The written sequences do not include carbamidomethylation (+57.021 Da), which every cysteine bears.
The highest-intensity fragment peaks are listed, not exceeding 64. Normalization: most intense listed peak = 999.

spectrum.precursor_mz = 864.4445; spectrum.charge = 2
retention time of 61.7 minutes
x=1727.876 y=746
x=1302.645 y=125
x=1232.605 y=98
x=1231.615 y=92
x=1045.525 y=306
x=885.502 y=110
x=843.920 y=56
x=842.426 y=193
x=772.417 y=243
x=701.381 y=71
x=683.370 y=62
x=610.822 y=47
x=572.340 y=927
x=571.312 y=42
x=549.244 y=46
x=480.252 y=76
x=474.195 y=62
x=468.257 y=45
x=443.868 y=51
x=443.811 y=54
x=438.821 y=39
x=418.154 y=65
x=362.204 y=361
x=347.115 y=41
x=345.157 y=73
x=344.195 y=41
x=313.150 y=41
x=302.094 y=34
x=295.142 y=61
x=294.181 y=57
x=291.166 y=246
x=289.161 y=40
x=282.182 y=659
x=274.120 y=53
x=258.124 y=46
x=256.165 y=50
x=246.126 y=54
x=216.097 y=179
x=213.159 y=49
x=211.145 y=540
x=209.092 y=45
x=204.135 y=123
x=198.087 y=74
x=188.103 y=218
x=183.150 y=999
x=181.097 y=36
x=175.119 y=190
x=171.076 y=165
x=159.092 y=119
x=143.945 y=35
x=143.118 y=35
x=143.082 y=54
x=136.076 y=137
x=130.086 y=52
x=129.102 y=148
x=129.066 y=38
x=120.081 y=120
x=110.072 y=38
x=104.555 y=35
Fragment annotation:
ion	m/z
y2	204.135
y3	291.166
y4	362.204
y6	572.340
y7	701.381
y8	772.417
y9	885.502
y10	1045.525
y11	1231.615
y12	1302.645
b2	216.097
b3	313.150
y1-H2O	129.102
y1-NH3	130.086
y4-H2O	344.195
y7-H2O	683.370
b2-H2O	198.087
b3-H2O	295.142
a2	188.103
p	1727.876
int(PIA)	282.182
int(CLA)	345.157
int(AWC)	418.154
int(PIAW)	468.257
imm. W	159.092
Best hit: NTPIAWCLAEPIASGK 0.99
Modified residues: only the fixed ones | Calculated monoisotopic mass: 1726.8712 Da | Precursor error: +1.9 ppm | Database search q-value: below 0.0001 | Precursor neutral mass: 1726.874 Da | Stretches of unproven order: N1-T2, P11-I12, G15-K16

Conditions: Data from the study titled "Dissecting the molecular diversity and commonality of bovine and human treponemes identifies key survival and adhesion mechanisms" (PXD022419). Conditions of this sample: material: cell pellet. Protein cleavage by trypsin. Spectra from Q Exactive.